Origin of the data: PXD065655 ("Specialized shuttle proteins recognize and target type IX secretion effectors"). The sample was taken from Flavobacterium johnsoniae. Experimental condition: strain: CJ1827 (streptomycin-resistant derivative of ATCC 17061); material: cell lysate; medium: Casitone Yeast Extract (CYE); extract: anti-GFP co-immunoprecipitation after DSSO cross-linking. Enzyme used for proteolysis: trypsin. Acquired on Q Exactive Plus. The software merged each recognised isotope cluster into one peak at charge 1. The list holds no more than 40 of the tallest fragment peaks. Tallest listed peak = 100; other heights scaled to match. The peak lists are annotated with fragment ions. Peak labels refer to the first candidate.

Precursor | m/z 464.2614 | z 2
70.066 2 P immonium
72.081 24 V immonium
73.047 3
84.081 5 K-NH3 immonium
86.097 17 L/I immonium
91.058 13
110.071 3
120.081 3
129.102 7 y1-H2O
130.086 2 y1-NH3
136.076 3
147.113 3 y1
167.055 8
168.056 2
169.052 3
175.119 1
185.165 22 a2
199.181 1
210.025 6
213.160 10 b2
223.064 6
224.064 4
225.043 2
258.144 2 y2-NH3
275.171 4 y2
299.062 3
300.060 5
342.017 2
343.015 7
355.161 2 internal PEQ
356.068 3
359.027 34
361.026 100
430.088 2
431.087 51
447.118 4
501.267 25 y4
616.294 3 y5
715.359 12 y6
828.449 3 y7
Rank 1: VLVDPEQK
Certainty: 0.99
PTMs: none | Monoisotopic mass: 926.5073 Da | Explained intensity: 34% | Protein's organism: Flavobacterium johnsoniae | Stretches of unproven order: P5-E6